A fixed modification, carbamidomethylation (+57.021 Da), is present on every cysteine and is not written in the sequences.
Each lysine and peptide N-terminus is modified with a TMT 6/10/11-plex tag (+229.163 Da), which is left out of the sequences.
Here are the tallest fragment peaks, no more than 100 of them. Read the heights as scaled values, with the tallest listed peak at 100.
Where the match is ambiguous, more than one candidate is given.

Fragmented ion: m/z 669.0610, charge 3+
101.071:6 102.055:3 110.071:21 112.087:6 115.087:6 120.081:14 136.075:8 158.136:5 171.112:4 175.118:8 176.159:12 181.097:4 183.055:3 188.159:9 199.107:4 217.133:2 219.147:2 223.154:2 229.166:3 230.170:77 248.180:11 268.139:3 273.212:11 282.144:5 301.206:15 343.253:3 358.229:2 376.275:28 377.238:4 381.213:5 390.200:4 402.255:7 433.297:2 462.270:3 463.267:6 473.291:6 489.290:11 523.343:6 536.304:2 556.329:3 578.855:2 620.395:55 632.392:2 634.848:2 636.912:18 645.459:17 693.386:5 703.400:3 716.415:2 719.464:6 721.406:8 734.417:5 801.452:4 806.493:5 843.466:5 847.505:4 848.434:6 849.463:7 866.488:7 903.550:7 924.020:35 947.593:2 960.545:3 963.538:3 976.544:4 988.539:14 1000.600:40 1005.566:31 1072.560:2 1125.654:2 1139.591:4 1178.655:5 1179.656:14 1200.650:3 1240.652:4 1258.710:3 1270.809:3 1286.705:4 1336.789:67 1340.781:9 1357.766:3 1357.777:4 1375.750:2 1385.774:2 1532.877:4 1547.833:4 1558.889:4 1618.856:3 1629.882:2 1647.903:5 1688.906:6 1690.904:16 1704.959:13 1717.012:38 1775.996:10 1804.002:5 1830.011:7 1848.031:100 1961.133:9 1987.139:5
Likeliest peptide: ATATFQRPPSVPFK
Match probability: 99%
Calculated mass: 2004.1562 Da | Matched intensity: 41% | Bond coverage: 13 of 13 | Source protein: Hemicentin-1-like von Willebrand factor A domain-containing protein (NEMVEDRAFT_v1g242345, A7S2A9) | Residues: 550-563 | Protein's organism: Nematostella vectensis | Neutral mass: 2004.161 Da | Residues whose order the peaks leave open: none
Fragment assignments:
376.275 y1
523.343 y2
620.395 y3
719.464 y4
806.493 y5
903.550 y6
1000.600 y7
578.855 y8(2+)
716.415 y10(2+)
1532.877 y11
1704.959 y13
301.206 b1
402.255 b2
473.291 b3
721.406 b5
849.463 b6
1005.566 b7
1286.705 b10
1385.774 b11
693.386 b11(2+)
1629.882 b13
556.329 b4-18
703.400 b5-18
988.539 b7-17
634.848 b10-18(2+)
273.212 a1
1258.710 a10
1357.777 a11
282.144 internal PPS
381.213 internal PPSV
101.071 Imm-Q
112.087 Imm-R-17
120.081 Imm-F
230.170 cleaved tag

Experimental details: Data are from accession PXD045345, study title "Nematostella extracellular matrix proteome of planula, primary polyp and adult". Derived from Nematostella vectensis. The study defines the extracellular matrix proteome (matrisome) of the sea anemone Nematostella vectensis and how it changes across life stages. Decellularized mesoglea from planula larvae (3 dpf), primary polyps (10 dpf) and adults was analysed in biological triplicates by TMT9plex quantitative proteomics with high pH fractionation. Experimental condition: material: decellularized mesoglea (extracellular matrix). Proteolytic enzyme: trypsin. Acquired on Q Exactive.